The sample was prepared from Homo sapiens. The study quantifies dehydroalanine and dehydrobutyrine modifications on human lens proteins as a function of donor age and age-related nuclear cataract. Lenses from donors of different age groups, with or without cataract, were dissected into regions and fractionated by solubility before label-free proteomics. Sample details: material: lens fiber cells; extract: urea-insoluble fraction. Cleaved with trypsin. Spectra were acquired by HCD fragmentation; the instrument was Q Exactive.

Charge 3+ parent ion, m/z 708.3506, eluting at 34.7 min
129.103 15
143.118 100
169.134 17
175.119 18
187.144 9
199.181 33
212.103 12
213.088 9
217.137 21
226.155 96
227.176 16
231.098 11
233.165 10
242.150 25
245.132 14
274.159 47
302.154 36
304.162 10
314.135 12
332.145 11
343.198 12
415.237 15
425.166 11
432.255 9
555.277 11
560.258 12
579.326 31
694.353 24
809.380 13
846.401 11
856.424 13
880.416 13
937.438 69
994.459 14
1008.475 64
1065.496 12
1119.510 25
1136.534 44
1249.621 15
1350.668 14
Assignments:
a1: 143.118
y8: 937.438
y9: 1008.475
a2: 274.159
y10: 1136.534
b2: 302.154
y4: 579.326
internal-LQ: 242.150
y10-NH3: 1119.510
y5: 694.353
internal-ML-CO: 217.137
y1: 175.119
y11: 1249.621
b3: 415.237
y12: 1350.668
internal-ML: 245.132
y6: 809.380
b7-H2O: 856.424
y7: 880.416
internal-TET-H2O: 314.135
y10-NH3^2: 560.258
internal-LQT: 343.198
internal-TE: 231.098
internal-TET: 332.145
y15-NH3^2: 846.401
y2: 304.162
y3: 432.255
internal-TE-H2O: 213.088
ID: (cam)-LMLQTETIQAGADDFKER (prob. 70%)